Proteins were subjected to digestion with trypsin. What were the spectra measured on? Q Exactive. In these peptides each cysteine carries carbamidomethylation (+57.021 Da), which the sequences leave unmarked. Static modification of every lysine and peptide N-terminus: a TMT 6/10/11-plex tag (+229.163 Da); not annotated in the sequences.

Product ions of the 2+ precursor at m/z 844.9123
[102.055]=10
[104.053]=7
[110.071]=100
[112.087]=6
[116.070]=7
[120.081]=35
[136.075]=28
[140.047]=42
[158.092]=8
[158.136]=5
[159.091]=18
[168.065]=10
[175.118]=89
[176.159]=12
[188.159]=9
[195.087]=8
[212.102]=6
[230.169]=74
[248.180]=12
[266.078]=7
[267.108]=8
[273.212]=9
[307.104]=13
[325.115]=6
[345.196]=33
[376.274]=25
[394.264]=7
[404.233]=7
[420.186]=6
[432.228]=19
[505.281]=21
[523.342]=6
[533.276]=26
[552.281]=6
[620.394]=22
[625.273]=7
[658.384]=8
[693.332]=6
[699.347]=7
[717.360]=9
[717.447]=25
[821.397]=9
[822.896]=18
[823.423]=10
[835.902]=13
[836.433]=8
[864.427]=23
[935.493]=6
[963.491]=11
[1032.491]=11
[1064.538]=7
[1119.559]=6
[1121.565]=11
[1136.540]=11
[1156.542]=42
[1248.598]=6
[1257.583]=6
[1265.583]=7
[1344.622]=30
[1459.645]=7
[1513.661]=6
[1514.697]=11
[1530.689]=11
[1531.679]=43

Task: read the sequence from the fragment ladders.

The precursor, m/z 844.9123 with charge state 2+, has neutral mass 1687.810 Da.

In the y series, reading runs from the C-terminus and begins at water plus a proton (19.018):
y1 175.118: +156.100 = R
y? 625.273: +450.155 = a gap, left open
y? 1156.542: +531.269 = a gap, left open
y? 1257.583: +101.041 = T
y? 1344.622: +87.039 = S
From: last y ion; to: whole peptide (MH+); difference: 344.20 = D with the terminal +229.16

Starting from a proton (1.007), the b series reads from the N-terminus:
b1 345.196: +344.189 = D with the terminal +229.16
b2 432.228: +87.032 = S
b3 533.276: +101.048 = T
b5 717.360: +184.084 = perhaps P + S (order unknown)
b6 864.427: +147.067 = F
b7 963.491: +99.064 = V
b8 1064.538: +101.047 = T
b9 1121.565: +57.027 = G
b? 1514.697: +393.132 = a gap, left open
Gap between the last b ion and the whole peptide (MH+, less water): 156.11 = R

Reading, N- to C-terminus: DST<184.084>FVTG<393.132>R (unresolved stretches are given as masses).

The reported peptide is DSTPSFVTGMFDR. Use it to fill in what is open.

184.084 = PS (calculated 184.085)
393.132 = MFD (calculated 393.136)
The peptide's calculated mass is 1687.808 Da.

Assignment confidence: high, 99%
Fragment annotation:
- 104.053: imm. M
- 112.087: imm. R-NH3
- 120.081: imm. F
- 158.092: y1-NH3
- 175.118: y1
- 230.169: whole tag
- 345.196: b1
- 404.233: a2
- 420.186: y3-NH3
- 432.228: b2
- 505.281: a3
- 533.276: b3
- 625.273: y5
- 699.347: b5-H2O
- 717.360: b5
- 835.902: p-H2O++
- 836.433: a6
- 864.427: b6
- 963.491: b7
- 1064.538: b8
- 1121.565: b9
- 1156.542: y10
- 1257.583: y11
- 1344.622: y12
- 1514.697: b12